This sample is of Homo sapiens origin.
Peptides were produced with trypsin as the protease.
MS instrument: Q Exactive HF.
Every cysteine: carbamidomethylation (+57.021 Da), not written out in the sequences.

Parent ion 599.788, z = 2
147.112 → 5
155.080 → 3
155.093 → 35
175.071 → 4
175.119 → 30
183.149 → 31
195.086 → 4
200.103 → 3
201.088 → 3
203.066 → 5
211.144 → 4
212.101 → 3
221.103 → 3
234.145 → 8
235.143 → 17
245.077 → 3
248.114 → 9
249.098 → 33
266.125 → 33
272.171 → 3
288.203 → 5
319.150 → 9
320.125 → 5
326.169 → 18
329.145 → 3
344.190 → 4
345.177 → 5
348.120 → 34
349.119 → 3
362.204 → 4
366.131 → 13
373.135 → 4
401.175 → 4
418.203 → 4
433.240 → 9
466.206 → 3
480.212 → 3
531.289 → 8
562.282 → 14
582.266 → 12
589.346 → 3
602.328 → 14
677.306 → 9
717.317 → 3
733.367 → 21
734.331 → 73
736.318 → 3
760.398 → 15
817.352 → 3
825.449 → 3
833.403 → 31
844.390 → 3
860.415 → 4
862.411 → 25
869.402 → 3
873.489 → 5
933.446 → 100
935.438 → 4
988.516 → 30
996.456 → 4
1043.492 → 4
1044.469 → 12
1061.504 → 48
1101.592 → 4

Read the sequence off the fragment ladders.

The precursor at m/z 599.788, charge 2+, has a neutral mass of 1197.561 Da.

y series (read from the C-terminus; start 19.018, water plus a proton):
y1 175.119: +156.101 = R
y3 418.203: +243.084 = a gap that may be D + Q, or E + N, or G + W (this step gives no order)
y4 531.289: +113.086 = L/I
y5 602.328: +71.039 = A
y6 733.367: +131.039 = M
y7 862.411: +129.044 = E
y8 933.446: +71.035 = A
y9 1061.504: +128.058 = Q
Intact peptide (MH+) less the final y ion: 137.06 = H

In the b series, reading runs from the N-terminus and begins at a proton (1.007):
b2 266.125: +265.118 = a gap that may be H + Q (this step gives no order)
b4 466.206: +200.081 = a gap that may be A + E (this step gives no order)

Reading, N- to C-terminus: HQAEMAL<gap 243.084>R (unresolved stretches are given as masses). Any L could be I.

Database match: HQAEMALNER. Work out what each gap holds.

243.084 = NE (calculated 243.086)
Whole peptide: calculated 1197.556 Da, measured 1197.561.

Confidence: 99%
Peak labels: y1 at 175.119; internal QA at 200.103; internal AE at 201.088; b2-18 at 248.114; b2-17 at 249.098; b2 at 266.125; b3-18 at 319.150; internal QAE at 329.145; y3-17 at 401.175; y3 at 418.203; b4 at 466.206; y4 at 531.289; y5 at 602.328; y6 at 733.367; y7 at 862.411; y8 at 933.446; y9-18 at 1043.492; y9-17 at 1044.469; y9 at 1061.504